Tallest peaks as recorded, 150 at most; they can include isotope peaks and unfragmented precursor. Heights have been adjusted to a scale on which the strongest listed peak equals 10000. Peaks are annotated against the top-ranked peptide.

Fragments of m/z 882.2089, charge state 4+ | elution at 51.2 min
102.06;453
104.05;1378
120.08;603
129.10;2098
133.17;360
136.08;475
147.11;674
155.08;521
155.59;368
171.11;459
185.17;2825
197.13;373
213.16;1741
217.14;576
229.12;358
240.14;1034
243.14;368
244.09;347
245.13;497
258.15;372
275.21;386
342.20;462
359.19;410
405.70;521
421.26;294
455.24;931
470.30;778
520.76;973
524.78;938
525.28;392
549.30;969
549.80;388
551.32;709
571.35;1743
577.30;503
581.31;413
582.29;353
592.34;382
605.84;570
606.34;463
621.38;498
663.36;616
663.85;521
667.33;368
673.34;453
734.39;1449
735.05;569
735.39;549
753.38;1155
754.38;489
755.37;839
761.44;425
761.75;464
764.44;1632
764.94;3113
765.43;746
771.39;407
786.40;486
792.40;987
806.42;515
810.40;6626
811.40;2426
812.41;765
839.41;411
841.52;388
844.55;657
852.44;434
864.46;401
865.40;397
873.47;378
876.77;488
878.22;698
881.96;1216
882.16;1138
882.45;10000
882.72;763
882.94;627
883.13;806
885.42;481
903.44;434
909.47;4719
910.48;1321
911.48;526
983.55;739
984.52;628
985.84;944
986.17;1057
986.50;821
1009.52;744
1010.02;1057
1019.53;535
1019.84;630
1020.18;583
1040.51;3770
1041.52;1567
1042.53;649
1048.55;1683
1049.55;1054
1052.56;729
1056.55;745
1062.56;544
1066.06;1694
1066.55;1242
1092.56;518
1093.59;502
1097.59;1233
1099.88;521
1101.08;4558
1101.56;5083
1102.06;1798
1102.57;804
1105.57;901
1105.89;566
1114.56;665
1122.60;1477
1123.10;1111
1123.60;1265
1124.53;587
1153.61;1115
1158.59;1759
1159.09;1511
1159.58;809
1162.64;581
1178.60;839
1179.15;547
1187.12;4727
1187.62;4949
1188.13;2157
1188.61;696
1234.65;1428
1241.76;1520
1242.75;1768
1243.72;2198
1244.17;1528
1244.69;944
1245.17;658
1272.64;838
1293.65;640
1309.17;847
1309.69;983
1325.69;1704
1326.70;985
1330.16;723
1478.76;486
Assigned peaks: immonium E = 102.06, immonium M = 104.05, immonium F = 120.08, y1-H2O = 129.10, immonium Y = 136.08, y1 = 147.11, a2 = 185.17, b2 = 213.16, int IM-CO = 217.14, int VE = 229.12, int EK-H2O = 240.14, int IM = 245.13, int EK = 258.15, y2 = 275.21, b3 = 342.20, int EKT = 359.19, y7++ = 405.70, y8++ = 455.24, b4 = 470.30, y9++ = 520.76, b10++ = 549.30, b10++ isotope = 549.80, y4 = 551.32, b5 = 571.35, y10++ = 577.30, b11++ = 605.84, b11++ isotope = 606.34, b12++ = 663.36, b12++ isotope = 663.85, b17+++ = 673.34, y18+++ = 734.39, y6 = 753.38, y6 isotope = 754.38, y7-H2O = 792.40, int PFYREI = 806.42, y7 = 810.40, y7 isotope = 811.40, y7 2nd isotope = 812.41, y8 = 909.47, y8 isotope = 910.48, y8 2nd isotope = 911.48, b9 = 983.55, y25+++ = 985.84, b17++ = 1009.52, b17++ isotope = 1010.02, y26+++ = 1019.53, y9 = 1040.51, y9 isotope = 1041.52, y9 2nd isotope = 1042.53, y17++ = 1052.56, b18++ = 1066.06, b18++ isotope = 1066.55, y18-NH3++ = 1092.56, b10 = 1097.59, y18++ = 1101.08, b19++ = 1122.60, b19++ isotope = 1123.10, b19++ 2nd isotope = 1123.60, y10 = 1153.61, y19++ = 1158.59, y19++ isotope = 1159.09, b20-NH3++ = 1178.60, b20++ = 1187.12, b20++ isotope = 1187.62, b20++ 2nd isotope = 1188.13, b21-H2O++ = 1234.65, b22++ = 1309.17, b12 = 1325.69, b12 isotope = 1326.70
Proposed peptide: IVEKTPSIDNLDPFYREILEIMVGSDEFKK (confident)
Mods: none | Theoretical neutral mass: 3524.8113 Da | Precursor mass error: -1.4 ppm | Bond coverage: 20 of 29 | Protein match: ATP/GTP-binding site motif A (P-loop):Small GTP-binding protein domain (MMP0901, Q6LYT6) | Protein positions: 71-100 | Precursor neutral mass: 3524.806 Da | Residues whose order the peaks leave open: I1-V2, P6-D9, F14-E17, S25-D26, E27-F28

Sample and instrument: The study covers Nitratidesulfovibrio vulgaris str. Hildenborough and Methanococcus maripaludis S2. The sample: treatment: monoculture; material: whole cells; medium: CCMA medium, anaerobic, 37 °C; time: stationary phase. Digestion was done with trypsin. Fragmentation: HCD; instrument: Orbitrap Exploris 480.